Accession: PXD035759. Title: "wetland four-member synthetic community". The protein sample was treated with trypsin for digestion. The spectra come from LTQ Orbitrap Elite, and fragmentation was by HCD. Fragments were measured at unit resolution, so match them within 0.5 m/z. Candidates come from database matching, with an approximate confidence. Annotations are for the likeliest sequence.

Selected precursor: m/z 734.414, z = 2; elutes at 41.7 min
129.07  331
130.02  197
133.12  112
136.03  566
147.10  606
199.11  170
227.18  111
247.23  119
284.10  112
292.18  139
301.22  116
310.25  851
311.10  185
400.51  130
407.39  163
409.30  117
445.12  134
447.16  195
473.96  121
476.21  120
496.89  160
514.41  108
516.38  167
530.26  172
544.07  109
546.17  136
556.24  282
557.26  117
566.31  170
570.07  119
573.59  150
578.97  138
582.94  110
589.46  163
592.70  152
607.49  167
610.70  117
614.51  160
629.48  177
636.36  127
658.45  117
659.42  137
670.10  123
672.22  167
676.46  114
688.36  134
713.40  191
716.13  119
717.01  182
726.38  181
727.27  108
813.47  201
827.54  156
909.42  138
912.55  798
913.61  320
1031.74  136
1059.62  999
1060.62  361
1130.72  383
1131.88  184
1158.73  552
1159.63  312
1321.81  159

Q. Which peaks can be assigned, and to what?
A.
* 129.07 = y1-H2O
* 136.03 = imm(Y)
* 147.10 = y1
* 292.18 = y2-H2O
* 310.25 = y2
* 407.39 = b7^2+
* 409.30 = y3
* 556.24 = y4
* 557.26 = y4 isotope
* 629.48 = b5
* 726.38 = y6
* 727.27 = y6 isotope
* 813.47 = b7
* 912.55 = b8
* 913.61 = b8 isotope
* 1059.62 = b9
* 1060.62 = b9 isotope
* 1130.72 = a10
* 1158.73 = b10
* 1159.63 = b10 isotope
* 1321.81 = b11

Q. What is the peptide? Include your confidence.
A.
- LTREELAVFVYK, 99%

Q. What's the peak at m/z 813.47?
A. Assignment for m/z 813.47: b7, i.e. the first 7 residues (LTREELA), charge 1+.

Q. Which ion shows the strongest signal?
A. Identity of m/z 1059.62: b9 - the first 9 residues (LTREELAVF), charge 1+.